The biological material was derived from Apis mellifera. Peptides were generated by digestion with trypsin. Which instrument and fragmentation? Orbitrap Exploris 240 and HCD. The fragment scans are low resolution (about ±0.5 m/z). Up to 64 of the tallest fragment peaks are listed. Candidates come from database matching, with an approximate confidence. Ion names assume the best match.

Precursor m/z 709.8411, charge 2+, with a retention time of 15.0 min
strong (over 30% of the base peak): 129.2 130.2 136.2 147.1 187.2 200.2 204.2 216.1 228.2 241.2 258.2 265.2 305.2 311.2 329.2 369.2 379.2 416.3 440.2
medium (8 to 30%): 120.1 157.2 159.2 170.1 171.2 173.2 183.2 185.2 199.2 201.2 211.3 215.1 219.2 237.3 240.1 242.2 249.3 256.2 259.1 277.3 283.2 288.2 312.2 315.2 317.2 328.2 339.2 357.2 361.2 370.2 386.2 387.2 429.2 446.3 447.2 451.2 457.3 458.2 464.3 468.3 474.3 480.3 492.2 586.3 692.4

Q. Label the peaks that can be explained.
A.
129.2,y1-H2O
147.1,y1
204.2,y2
241.2,b2-H2O
288.2,y3-NH3
305.2,y3
369.2,b3-H2O
386.2,y4-H2O
387.2,b3
440.2,b4-H2O
458.2,b4
586.3,b5

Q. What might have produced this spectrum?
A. EEQAQITSQVTGQ [confident]

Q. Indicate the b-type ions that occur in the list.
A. b3, b4 and b5.

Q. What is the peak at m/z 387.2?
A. The signal at m/z 387.2 is annotated b3: the first 3 residues (EEQ), charge 1+.

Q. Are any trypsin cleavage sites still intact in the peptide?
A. Zero missed sites.

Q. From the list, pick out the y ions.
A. y1, y2 and y3.